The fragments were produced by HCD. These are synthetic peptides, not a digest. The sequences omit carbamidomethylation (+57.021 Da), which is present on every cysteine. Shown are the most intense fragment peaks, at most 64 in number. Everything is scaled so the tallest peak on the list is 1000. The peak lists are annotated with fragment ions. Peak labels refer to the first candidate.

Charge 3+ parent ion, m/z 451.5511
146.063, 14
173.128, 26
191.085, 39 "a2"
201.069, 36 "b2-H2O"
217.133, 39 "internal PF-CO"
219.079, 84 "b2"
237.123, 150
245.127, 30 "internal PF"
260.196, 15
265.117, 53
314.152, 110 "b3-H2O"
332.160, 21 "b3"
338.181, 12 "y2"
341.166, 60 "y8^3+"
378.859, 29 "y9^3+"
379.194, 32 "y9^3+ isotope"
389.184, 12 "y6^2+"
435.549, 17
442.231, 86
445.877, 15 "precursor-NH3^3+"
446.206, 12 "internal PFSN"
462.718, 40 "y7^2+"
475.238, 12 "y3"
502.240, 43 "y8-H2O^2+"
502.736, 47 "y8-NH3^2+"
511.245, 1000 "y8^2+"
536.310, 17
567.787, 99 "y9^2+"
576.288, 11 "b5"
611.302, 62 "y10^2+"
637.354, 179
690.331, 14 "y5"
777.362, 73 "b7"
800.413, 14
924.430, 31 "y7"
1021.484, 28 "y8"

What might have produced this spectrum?
MSIPFSNTHYR (confidence 99%)